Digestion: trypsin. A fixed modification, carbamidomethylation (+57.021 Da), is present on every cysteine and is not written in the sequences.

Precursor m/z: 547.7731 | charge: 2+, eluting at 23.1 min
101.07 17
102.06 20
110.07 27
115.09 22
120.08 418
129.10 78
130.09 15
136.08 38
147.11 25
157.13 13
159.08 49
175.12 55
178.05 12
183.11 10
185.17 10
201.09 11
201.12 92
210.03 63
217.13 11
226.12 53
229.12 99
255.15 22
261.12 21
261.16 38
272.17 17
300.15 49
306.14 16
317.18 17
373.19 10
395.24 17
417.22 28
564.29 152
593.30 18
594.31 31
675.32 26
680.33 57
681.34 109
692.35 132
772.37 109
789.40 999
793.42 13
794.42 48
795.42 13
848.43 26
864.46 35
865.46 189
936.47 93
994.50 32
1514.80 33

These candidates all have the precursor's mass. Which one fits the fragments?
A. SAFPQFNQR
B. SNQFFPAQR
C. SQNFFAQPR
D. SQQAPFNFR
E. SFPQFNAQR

(A)

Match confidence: 0.99
Fragment annotation:
m/z 101.07: Imm-Q
m/z 120.08: Imm-F
m/z 159.08: b2
m/z 175.12: y1
m/z 226.12: int PQ
m/z 306.14: b3
m/z 373.19: int FPQ
m/z 417.22: y3
m/z 564.29: y4
m/z 675.32: y5-NH3
m/z 692.35: y5
m/z 772.37: y6-NH3
m/z 789.40: y6
m/z 936.47: y7
Probable co-eluting peptide: VEALSSSFPR (2+), giving b2 229.12, y2 272.17, b3 300.15, y5 593.30, y6 680.33, y7 793.42, y8 864.46